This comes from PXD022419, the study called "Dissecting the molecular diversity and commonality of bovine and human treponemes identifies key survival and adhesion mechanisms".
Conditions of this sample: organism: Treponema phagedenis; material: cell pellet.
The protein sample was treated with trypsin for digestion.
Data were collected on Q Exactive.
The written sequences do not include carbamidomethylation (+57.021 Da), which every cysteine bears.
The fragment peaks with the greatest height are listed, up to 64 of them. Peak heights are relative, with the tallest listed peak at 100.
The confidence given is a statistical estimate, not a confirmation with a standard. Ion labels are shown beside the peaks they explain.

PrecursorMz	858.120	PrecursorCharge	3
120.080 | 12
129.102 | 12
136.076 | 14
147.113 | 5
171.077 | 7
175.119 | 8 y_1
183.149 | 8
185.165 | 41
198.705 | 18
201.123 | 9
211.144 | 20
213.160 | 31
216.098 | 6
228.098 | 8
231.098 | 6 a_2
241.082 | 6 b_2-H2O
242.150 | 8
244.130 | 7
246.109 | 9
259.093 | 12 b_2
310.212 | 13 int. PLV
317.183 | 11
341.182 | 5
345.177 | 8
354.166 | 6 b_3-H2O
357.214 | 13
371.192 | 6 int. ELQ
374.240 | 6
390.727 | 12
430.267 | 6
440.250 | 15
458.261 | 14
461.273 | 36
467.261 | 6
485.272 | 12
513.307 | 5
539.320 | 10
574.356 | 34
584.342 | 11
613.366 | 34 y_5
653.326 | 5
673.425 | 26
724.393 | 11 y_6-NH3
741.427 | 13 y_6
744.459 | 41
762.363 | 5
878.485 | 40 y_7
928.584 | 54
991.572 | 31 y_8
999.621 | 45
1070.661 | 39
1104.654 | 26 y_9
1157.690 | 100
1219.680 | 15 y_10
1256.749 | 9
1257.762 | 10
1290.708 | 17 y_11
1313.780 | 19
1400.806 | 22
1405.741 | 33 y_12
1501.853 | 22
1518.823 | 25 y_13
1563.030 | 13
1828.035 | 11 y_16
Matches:
1. EELQNMPLVLDADILHQPELVR	99%
PTMs: none
Molecular formula: C113H186N30O36S
Monoisotopic mass: 2571.3367 Da
Bond coverage: 12 of 21
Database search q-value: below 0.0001
Observed mass: 2571.338 Da
Order not fixed by the main ion series: L3-M6, P7-V9, P18-V21
Likely co-fragmented peptide: LVTSGVSAAALAVLSQVK/2 at m/z 857.51, with y_1 147.113, b_2 213.160, y_3 374.240, b_5 458.261, y_4 461.273, y_5 574.356, y_6 673.425, y_7 744.459, y_9 928.584, y_10 999.621, y_11 1070.661, y_12 1157.690, y_14 1313.780, y_15 1400.806, y_16 1501.853